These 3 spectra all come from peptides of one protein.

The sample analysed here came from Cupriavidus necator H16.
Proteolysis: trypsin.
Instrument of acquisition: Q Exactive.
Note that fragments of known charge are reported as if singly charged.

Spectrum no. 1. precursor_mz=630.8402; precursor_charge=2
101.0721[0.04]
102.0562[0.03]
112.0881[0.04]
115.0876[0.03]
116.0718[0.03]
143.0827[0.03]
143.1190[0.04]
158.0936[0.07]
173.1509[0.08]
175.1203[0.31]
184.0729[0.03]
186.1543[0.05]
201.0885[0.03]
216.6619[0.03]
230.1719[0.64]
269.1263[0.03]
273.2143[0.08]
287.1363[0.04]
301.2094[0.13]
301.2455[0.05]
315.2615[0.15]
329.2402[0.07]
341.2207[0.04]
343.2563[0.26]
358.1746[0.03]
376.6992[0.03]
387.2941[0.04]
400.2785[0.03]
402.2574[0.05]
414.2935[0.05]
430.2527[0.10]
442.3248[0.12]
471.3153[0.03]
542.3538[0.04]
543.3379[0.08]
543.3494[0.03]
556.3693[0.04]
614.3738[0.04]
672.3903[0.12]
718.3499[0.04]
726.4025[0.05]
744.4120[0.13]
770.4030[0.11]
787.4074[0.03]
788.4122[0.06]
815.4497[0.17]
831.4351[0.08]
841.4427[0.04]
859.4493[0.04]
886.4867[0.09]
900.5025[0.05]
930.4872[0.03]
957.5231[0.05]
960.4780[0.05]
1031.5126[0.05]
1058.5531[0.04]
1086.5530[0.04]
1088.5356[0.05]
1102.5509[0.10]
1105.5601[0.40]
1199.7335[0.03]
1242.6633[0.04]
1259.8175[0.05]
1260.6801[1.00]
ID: [TMT6plex]-AELSNAAAER
P(correct): 99%
Close rivals: nothing close
Identified fragments:
| m/z | ion |
|---|---|
| 102.06 | imm E |
| 112.09 | imm R-NH3 |
| 158.09 | y1-NH3 |
| 175.12 | y1 |
| 230.17 | tag ion |
| 273.21 | a1 |
| 287.14 | y2-NH3 |
| 301.21 | b1 |
| 358.17 | y3-NH3 |
| 402.26 | a2 |
| 430.25 | b2 |
| 543.34 | b3 |
| 718.35 | y7 |
| 726.40 | b5-H2O |
| 744.41 | b5 |
| 815.45 | b6 |
| 831.44 | y8 |
| 886.49 | b7 |
| 957.52 | b8 |
| 960.48 | y9 |
| 1260.68 | parent |

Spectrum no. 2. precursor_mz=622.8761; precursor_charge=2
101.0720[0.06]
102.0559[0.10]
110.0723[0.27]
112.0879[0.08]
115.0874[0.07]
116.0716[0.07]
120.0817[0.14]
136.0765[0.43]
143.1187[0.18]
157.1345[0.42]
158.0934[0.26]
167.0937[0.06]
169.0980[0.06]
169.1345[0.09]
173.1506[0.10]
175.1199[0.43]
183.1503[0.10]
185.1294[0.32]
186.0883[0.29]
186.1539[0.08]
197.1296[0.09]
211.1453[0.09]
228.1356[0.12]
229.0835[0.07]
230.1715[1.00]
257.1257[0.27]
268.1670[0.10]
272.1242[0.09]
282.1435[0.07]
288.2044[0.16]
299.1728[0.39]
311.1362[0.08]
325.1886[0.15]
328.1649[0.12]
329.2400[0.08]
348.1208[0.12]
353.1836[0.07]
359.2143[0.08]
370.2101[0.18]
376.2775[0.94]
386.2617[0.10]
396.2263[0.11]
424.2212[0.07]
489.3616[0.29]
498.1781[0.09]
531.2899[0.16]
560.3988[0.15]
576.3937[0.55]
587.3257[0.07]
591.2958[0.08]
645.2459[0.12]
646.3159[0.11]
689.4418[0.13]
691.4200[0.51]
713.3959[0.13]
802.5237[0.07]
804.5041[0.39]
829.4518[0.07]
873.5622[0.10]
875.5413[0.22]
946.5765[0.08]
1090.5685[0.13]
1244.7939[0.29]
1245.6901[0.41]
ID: ALNAALDSIK[TMT6plex]
P(correct): 99%
Close rivals: nothing close
Identified fragments:
| m/z | ion |
|---|---|
| 157.13 | a2 |
| 185.13 | b2 |
| 230.17 | tag ion |
| 257.13 | int NAA |
| 282.14 | b3-NH3 |
| 299.17 | b3 |
| 353.18 | b4-NH3 |
| 370.21 | b4 |
| 376.28 | y1 |
| 424.22 | b5-NH3 |
| 489.36 | y2 |
| 576.39 | y3 |
| 691.42 | y4 |
| 804.50 | y5 |
| 875.54 | y6 |
| 946.58 | y7 |

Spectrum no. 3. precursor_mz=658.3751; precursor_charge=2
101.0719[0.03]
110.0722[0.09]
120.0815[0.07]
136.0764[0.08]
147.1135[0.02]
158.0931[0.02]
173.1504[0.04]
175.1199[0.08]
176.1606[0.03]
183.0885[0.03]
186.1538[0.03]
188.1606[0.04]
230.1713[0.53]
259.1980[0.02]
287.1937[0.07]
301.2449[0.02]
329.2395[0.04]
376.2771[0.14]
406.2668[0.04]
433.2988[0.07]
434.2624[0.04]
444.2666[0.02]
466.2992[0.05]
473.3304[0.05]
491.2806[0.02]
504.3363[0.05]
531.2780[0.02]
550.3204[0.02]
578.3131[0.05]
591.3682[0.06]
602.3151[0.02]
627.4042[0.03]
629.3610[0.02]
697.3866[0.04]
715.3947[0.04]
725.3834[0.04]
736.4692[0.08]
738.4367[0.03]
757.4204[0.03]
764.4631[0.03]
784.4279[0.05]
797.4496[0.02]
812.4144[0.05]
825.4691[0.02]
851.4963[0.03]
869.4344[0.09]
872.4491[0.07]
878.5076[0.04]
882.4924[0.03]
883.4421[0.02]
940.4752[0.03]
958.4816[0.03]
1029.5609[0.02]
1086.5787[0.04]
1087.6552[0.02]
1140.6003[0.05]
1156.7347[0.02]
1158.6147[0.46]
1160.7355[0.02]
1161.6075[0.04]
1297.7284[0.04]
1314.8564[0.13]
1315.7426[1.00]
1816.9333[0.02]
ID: [TMT6plex]-GFGSFSAGK[TMT6plex]
P(correct): 99%
Close rivals: nothing close
Identified fragments:
| m/z | ion |
|---|---|
| 120.08 | imm F |
| 230.17 | tag ion |
| 259.20 | a1 |
| 287.19 | b1 |
| 376.28 | y1 |
| 406.27 | a2 |
| 433.30 | y2 |
| 434.26 | b2 |
| 491.28 | b3 |
| 504.34 | y3 |
| 550.32 | a4 |
| 578.31 | b4 |
| 591.37 | y4 |
| 697.39 | a5 |
| 725.38 | b5 |
| 738.44 | y5 |
| 812.41 | b6 |
| 825.47 | y6 |
| 882.49 | y7 |
| 940.48 | b8 |
| 1029.56 | y8 |
| 1315.74 | parent |

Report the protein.
DNA-binding protein HU family (hupB3, Q0K1U9).

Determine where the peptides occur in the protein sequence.
AELSNAAAER (14-23), ALNAALDSIK (24-33), GFGSFSAGK (46-54).

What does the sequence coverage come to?
They account for 29 of the protein's 93 residues (31%).